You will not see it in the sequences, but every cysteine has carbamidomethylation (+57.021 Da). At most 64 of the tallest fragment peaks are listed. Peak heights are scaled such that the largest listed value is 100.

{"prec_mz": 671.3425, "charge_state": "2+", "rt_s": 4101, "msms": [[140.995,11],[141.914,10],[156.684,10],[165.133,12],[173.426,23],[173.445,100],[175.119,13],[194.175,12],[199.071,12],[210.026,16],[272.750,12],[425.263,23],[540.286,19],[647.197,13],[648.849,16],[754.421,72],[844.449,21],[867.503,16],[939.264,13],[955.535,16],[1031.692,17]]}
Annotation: 175.119 = y1, 425.263 = y3, 540.286 = y4, 754.421 = y6, 867.503 = y7, 199.071 = b2-H2O
Proposed peptides:
1. DTGNSITIDHLR 90%
Molecular formula: C55H92N18O21
Mass error: +1.5 ppm
Share of listed intensity explained: 34%
Backbone bonds with an ion: 5 of 11
Source protein: Coiled-coil domain-containing protein 158 (Ccdc158, Q8CDI6)
Location: 406-417
Protein's organism: Mus musculus
Measured neutral mass: 1340.670 Da
Order not fixed by the main ion series: D1-S5, T7-I8, H10-L11

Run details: The sample comes from Mus musculus. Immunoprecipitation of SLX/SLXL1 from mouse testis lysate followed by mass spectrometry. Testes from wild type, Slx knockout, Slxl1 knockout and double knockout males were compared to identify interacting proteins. The sample: material: testis lysate; treatment: SLX/SLXL1 antibody immunoprecipitation. Proteolytic enzyme: trypsin. Peptides were fragmented with HCD.